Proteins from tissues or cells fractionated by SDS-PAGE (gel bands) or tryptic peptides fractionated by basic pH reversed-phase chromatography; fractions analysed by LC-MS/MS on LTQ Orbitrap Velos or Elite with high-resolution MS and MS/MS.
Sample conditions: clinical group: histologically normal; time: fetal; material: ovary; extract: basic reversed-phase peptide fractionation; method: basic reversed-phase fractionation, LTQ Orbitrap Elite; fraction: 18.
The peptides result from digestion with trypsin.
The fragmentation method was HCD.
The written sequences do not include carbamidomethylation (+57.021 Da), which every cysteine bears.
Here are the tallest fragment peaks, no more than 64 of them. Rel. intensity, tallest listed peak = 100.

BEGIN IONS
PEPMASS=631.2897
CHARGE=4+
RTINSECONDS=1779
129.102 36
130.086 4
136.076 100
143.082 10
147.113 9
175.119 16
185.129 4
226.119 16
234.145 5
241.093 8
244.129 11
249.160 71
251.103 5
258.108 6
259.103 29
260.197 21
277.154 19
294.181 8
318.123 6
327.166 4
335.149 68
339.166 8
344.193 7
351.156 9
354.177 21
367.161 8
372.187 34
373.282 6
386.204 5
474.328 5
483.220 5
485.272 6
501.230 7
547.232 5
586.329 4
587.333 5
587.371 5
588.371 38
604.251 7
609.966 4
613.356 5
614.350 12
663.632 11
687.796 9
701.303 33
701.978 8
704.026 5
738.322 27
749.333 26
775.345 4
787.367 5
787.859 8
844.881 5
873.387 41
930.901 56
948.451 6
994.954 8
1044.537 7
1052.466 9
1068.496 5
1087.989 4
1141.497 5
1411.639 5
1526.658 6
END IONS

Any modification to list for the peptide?
None to report.

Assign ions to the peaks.
immonium Y (136.076); int AA (143.082); y1 (175.119); int LA (185.129); int DK (244.129); a2 (249.160); int AAD (258.108); b2 (277.154); y2-NH3 (318.123); y2 (335.149); y6 2+ (351.156); int PGPD (367.161); int GNVT (372.187); int AADK (386.204); y4 (547.232); y5 (604.251); y17 3+ (663.632); y11 2+ (687.796); y6 (701.303); y18 3+ (701.978); y12 2+ (738.322); y20 3+ (749.333); y13 2+ (787.859); y14 2+ (844.881); y15 2+ (873.387); y16 2+ (930.901); b9 (948.451); y17 2+ (994.954); y18 2+ (1052.466); y9-NH3 (1068.496); y19 2+ (1087.989)

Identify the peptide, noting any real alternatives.
- YLAADKDGNVTCEREVPGPDCR - very high, 99%

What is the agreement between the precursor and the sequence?
The error is -1.1 ppm relative to the theoretical m/z of 631.2904.

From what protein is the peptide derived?
Fascin (FSCN1, Q16658), residues 69 to 90.

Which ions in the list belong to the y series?
y1, y2, y4, y5, y6, y11, y12, y13, y14, y15, y16, y17, y18, y19 and y20.